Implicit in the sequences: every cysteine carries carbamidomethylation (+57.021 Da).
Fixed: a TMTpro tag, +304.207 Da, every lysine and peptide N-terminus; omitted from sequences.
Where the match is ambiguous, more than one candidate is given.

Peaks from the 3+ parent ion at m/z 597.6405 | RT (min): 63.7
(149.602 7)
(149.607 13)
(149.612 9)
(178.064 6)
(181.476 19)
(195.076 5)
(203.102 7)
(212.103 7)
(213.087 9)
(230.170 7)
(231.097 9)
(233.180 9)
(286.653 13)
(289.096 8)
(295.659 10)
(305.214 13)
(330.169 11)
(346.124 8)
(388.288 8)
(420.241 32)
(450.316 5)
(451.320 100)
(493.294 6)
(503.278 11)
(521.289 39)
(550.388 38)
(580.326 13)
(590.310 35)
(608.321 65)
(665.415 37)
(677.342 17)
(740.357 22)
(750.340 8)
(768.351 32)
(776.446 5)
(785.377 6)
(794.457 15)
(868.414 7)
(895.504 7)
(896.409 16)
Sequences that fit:
  DTSCQTEDVK | secure
Mods: only the fixed ones
Formula: C61[13C]14H125N15[15N]4O28S
Precursor error: -0.9 ppm
Share of listed intensity explained: 81%
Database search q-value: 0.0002
Source protein: NHS-like protein 1 (Nhsl1, Q8CAF4)
Species: Mus musculus
Identified fragments: internal TE-28 (203.10), internal TE-18 (213.09), internal TE (231.10), internal CQ (289.10), cleaved tag (305.21), internal TED (346.12), b1 (420.24), y1 (451.32), a2 (493.29), b2-18 (503.28), b2 (521.29), y2 (550.39), a3 (580.33), b3-18 (590.31), b3 (608.32), y3 (665.42), y9-18^2 (677.34), a4 (740.36), b4-18 (750.34), b4 (768.35), y4-18 (776.45), y4 (794.46), a5 (868.41), y5 (895.50), b5 (896.41)

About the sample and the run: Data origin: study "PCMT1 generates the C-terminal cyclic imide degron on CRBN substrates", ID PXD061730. The study covers Homo sapiens and Mus musculus. Sample conditions: run type: fraction series; material: hippocampus; tmt channels: wild type and Crbn knockout mice (4 each); fraction: 4. The peptides result from digestion with trypsin. Recorded with HCD fragmentation (instrument: Orbitrap Eclipse).